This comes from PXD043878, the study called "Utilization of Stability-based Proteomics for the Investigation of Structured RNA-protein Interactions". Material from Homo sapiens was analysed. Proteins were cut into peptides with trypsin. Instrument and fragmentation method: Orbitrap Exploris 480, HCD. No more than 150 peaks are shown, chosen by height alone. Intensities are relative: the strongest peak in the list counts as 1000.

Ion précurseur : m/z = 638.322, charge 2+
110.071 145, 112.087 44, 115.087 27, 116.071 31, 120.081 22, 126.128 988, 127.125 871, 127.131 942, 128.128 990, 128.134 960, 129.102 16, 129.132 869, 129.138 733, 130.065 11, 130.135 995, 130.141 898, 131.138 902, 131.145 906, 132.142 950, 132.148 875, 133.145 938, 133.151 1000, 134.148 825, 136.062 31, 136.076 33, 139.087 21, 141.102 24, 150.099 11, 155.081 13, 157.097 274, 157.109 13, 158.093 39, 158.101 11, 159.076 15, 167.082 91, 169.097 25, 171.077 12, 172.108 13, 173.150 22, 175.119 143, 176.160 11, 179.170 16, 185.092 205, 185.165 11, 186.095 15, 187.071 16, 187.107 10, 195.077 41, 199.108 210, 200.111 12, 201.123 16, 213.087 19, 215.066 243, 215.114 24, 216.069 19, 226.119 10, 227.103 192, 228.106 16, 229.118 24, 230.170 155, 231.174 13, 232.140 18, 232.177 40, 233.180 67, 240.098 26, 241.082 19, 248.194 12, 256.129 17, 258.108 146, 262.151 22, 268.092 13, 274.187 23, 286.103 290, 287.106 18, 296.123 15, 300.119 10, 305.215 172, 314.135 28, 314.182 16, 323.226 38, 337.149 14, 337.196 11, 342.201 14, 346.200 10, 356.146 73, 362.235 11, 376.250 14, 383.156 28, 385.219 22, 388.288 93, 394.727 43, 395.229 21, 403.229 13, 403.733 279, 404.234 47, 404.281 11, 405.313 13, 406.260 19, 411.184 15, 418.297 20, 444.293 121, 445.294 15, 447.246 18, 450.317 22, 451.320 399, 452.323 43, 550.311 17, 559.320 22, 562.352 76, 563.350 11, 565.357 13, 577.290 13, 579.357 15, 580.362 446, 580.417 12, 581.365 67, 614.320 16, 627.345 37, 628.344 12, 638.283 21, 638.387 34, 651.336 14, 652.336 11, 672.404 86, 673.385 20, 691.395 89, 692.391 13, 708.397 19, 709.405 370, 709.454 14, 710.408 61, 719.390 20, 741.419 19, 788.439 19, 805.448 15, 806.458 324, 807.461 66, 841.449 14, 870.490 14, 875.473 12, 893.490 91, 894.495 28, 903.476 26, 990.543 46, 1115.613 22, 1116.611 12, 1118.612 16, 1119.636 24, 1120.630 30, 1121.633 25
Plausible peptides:
1) [+42.0106]-GDAPSPEEK[+304.2071], 99%
Theoretical neutral mass: 1274.6315 Da | Intensity explained: 89% | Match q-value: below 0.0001 | From protein: Tyrosine--tRNA ligase, cytoplasmic (YARS1, P54577) | Residues: 2-10 | Species: Homo sapiens | Observed mass: 1274.629 Da
Peaks accounted for: 133.151 reporter | 130.135 reporter | 128.128 reporter | 126.128 reporter | 128.134 reporter | 132.142 reporter | 127.131 reporter | 133.145 reporter | 131.145 reporter | 131.138 reporter | 130.141 reporter | 132.148 reporter | 127.125 reporter | 129.132 reporter | 134.148 reporter | 129.138 reporter | 580.362 y_2 | 451.320 y_1 | 709.405 y_3 | 806.458 y_4 | 286.103 b_3 | 403.733 y_4++ | 157.097 PS-CO internal | 215.066 b_2 | 199.108 PE-CO internal | 185.092 PS internal | 227.103 PE internal | 305.215 cleaved tag | 258.108 a_3 | 167.082 PS-H2O internal | 893.490 y_5 | 691.395 y_3-H2O | 562.352 y_2-H2O | 356.146 PEE internal | 581.365 y_2 M+1 | 807.461 y_4 M+1 | 710.408 y_3 M+1 | 404.234 y_4++ M+1 | 990.543 y_6 | 394.727 y_4-H2O++ | 452.323 y_1 M+1 | 894.495 y_5 M+1 | 314.135 SPE internal | 383.156 b_4 | 169.097 AP internal | 141.102 AP-CO internal | 395.229 y_4-H2O++ M+1 | 216.069 b_2 M+1 | 447.246 y_5++ | 287.106 b_3 M+1 | 256.129 APS internal | 228.106 PE internal M+1 | 187.071 a_2 | 296.123 SPE-H2O internal | 411.184 PSPE internal | 186.095 PS internal M+1 | 268.092 b_3-H2O | 200.111 PE-CO internal M+1 | 875.473 y_5-H2O | 563.350 y_2-H2O M+1 | 158.101 PS-CO internal M+1